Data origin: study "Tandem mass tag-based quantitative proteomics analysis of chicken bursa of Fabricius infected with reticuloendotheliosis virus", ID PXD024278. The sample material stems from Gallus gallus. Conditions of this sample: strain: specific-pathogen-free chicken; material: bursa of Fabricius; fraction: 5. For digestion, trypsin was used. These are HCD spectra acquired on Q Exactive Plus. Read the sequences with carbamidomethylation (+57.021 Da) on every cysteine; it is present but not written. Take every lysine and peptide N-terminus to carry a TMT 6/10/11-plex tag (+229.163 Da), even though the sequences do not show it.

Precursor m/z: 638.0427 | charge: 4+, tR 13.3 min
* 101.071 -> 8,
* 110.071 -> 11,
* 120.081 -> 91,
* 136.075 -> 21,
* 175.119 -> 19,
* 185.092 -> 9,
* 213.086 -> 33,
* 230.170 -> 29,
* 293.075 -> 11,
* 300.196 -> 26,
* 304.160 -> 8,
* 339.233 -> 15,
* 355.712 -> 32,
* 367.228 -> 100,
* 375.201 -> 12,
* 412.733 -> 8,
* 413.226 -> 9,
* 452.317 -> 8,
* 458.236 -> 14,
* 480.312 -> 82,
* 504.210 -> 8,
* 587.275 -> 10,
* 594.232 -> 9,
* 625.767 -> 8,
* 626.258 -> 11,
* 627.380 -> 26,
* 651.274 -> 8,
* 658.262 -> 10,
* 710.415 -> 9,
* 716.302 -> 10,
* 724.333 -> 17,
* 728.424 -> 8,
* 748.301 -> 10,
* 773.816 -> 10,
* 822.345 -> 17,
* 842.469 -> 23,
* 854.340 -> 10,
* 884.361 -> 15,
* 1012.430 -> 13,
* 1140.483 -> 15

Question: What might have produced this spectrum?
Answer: HLFTNPDYQQQCHEM(ox)AER
Conf.: 99%
Also possible: none

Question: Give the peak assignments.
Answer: 367.228: b1 | 120.081: Imm-F | 480.312: b2 | 213.086: int(PD) | 355.712: b4-H2O^2+ | 230.170: cleaved tag | 627.380: b3 | 842.469: b5 | 136.075: Imm-Y | 175.119: y1 | 822.345: y13-CH4SO^2+ | 724.333: y6-CH4SO | 339.233: a1 | 884.361: y7-CH4SO | 1140.483: y9-CH4SO | 458.236: y4-CH4SO | 1012.430: y8-CH4SO | 375.201: y3 | 110.071: Imm-H | 716.302: y11-CH4SO^2+ | 658.262: y10-NH3^2+ | 854.340: y13^2+ | 748.301: y11^2+ | 587.275: y5-CH4SO | 185.092: int(PD-CO) | 413.226: b5-NH3^2+ | 594.232: y9-NH3^2+ | 710.415: b4-H2O | 412.733: b5-H2O^2+ | 101.071: Imm-Q | 452.317: a2 | 728.424: b4 | 504.210: int(PDYQ) | 304.160: y2 | 651.274: y5

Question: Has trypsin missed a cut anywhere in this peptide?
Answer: Count: 0.

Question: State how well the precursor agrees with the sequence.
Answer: Since the calculated m/z is 638.0429, the error works out to -0.4 ppm.

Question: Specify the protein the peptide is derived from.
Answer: Replication stress response regulator SDE2 (SDE2, A0A8V0YV06), residues 145 to 162.

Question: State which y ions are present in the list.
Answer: y1, y2, y3, y5, y11 and y13.